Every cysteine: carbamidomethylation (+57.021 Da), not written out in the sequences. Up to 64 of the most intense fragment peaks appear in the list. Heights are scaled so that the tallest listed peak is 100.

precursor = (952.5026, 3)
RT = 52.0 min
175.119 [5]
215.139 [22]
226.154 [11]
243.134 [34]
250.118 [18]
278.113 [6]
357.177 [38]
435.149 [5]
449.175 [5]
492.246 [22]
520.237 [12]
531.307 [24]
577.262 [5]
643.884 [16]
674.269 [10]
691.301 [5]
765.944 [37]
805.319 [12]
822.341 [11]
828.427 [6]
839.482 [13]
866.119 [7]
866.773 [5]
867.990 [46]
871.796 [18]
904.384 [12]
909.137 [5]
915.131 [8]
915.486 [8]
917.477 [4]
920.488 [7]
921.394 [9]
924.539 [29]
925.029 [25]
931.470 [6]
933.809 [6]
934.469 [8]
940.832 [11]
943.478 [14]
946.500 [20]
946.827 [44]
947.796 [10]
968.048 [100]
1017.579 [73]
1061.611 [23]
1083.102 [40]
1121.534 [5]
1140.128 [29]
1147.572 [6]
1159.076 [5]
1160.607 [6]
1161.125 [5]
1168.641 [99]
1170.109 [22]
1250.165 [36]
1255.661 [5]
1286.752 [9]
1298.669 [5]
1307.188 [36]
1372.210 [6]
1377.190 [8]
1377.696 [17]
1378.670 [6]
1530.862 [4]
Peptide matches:
1. LENYGNMVSLGFPFPKPPLISHLER (99%)
Formula: C133H203N33O35S | Mass error: +0.7 ppm | Bond coverage: 14 of 24 | Measured neutral mass: 2854.486 Da | Stretches of unproven order: L1-E2, P13-F14, P15-K16, P17-E24
Ion assignments:
* 175.119 = y1
* 215.139 = a2
* 226.154 = internal PK
* 243.134 = b2
* 250.118 = internal NY-CO
* 278.113 = internal NY
* 357.177 = b3
* 449.175 = internal NYGN
* 492.246 = a4
* 520.237 = b4
* 531.307 = y9^2
* 577.262 = b5
* 643.884 = y11^2
* 691.301 = b6
* 765.944 = y13^2
* 805.319 = b7-NH3
* 822.341 = b7
* 839.482 = y14^2
* 867.990 = y15^2
* 871.796 = y23^3
* 904.384 = b8-NH3
* 924.539 = y16^2
* 946.500 = prec-H2O^3
* 946.827 = prec-NH3^3
* 968.048 = y17^2
* 1017.579 = y18^2
* 1061.611 = y9
* 1083.102 = y19^2
* 1121.534 = b10
* 1140.128 = y20^2
* 1168.641 = y21^2
* 1250.165 = y22^2
* 1286.752 = y11
* 1298.669 = y23-NH3^2
* 1307.188 = y23^2

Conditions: Sample conditions: run type: standard. MS/MS fragmentation: HCD. The sample consists of synthetic peptides.